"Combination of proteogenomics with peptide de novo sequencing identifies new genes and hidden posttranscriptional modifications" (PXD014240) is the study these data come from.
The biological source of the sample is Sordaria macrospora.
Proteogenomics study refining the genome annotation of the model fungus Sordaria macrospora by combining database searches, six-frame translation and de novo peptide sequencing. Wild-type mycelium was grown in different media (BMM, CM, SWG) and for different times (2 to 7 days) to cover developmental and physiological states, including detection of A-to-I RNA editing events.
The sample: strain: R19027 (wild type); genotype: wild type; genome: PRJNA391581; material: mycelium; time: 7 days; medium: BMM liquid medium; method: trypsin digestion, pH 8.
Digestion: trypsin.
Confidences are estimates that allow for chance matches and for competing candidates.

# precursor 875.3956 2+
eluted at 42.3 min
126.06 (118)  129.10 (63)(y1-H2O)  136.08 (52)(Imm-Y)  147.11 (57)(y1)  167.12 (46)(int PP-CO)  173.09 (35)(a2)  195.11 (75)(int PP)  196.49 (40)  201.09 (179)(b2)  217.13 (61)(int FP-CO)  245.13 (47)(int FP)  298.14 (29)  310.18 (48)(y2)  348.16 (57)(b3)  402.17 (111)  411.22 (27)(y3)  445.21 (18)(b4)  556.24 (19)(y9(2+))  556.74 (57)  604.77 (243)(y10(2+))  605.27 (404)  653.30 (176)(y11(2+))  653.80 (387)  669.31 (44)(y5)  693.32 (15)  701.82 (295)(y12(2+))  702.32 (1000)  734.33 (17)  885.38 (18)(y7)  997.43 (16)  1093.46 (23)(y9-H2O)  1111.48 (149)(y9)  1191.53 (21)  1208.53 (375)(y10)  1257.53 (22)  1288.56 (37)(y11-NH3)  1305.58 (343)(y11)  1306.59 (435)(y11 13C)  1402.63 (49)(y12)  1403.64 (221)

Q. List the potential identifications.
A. AEFPPPPETDEETYK (0.99)

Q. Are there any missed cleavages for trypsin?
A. Missed cleavages: none.

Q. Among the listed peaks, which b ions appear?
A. b2, b3 and b4.

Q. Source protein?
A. non-specific serine/threonine protein kinase (SMACR_05230, A0A8S8ZWP9), residues 262 to 276.